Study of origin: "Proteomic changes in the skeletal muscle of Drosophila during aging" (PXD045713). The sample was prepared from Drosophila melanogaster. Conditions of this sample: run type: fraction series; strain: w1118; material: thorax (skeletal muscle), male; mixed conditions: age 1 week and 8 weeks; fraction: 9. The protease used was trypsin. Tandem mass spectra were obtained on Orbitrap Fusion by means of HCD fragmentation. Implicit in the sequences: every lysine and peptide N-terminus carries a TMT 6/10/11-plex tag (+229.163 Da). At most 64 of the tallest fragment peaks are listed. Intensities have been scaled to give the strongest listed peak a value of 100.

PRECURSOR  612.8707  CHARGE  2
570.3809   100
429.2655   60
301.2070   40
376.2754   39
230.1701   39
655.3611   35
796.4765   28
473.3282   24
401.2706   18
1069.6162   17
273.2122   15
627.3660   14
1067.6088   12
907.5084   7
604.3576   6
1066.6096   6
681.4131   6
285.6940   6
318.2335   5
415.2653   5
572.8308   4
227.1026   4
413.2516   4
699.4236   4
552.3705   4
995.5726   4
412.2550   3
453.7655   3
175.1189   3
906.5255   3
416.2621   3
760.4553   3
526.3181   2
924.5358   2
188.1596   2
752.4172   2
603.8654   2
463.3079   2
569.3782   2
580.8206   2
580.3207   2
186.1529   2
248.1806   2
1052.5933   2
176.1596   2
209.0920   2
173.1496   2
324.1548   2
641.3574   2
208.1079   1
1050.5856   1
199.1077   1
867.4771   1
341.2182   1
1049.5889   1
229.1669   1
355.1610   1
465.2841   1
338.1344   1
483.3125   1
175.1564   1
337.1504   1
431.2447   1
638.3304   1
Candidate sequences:
#1 AQPEPPK: 99%
Modified residues: only the fixed ones
Chemical formula: C50[13C]8H95N11[15N]2O15
Calculated mass: 1223.7280 Da
Precursor mass error: -0.9 ppm
Cleavages seen: 6 of 6
Source protein: RE27477p (Dmel\CG13295, Q9VRT6)
Species: Drosophila melanogaster
Neutral mass: 1223.727 Da
Order not fixed by the main ion series: none
What each peak is:
  199.11 int PE-CO
  209.09 int PE-H2O
  227.10 int PE
  230.17 intact tag
  273.21 a1
  301.21 b1
  324.15 int PEP
  337.15 int QPE-H2O
  355.16 int QPE
  376.28 y1
  401.27 a2
  429.27 b2
  453.77 y6-H2O++
  473.33 y2
  526.32 b3
  552.37 y3-H2O
  570.38 y3
  603.87 parent-H2O++
  604.36 parent-NH3++
  627.37 a4
  638.33 b4-NH3
  655.36 b4
  681.41 y4-H2O
  699.42 y4
  752.42 b5
  796.48 y5
  906.53 y6-H2O
  907.51 y6-NH3
  924.54 y6